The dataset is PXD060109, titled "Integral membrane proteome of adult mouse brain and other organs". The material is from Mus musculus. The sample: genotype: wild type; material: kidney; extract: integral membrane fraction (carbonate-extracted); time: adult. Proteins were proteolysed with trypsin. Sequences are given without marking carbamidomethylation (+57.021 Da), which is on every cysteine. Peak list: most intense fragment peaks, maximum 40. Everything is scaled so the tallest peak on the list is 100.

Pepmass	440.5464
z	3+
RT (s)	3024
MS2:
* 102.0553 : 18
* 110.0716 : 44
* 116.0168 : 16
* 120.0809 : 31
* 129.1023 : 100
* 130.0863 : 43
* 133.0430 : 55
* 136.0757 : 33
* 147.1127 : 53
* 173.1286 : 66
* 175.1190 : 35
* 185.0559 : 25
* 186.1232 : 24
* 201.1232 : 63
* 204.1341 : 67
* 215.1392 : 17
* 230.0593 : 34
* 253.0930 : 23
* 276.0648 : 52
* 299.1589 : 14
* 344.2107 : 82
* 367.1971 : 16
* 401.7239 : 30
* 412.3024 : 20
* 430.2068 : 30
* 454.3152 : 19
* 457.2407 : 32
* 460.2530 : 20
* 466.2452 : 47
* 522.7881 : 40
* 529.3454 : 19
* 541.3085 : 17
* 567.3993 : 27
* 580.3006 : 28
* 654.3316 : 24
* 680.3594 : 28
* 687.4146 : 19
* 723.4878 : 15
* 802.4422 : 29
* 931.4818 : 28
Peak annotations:
129.1023	y1-18
344.2107	y6^2+
204.1341	y2
133.0430	a1
147.1127	y1
276.0648	b2
466.2452	y8^2+
130.0863	y1-17
522.7881	y9^2+
457.2407	y8-18^2+
401.7239	y7^2+
802.4422	y7
580.3006	y10^2+
931.4818	y8
186.1232	y2-18
687.4146	y6
102.0553	E immonium
Ranked matches:
1. CDLEDERVVGK [secure, 99%]
Elemental formula: C53H90N16O21S | Explained intensity: 54% | Backbone bonds with an ion: 7 of 10 | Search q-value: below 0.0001 | Measured neutral mass: 1318.617 Da | Stretches of unproven order: E6-V9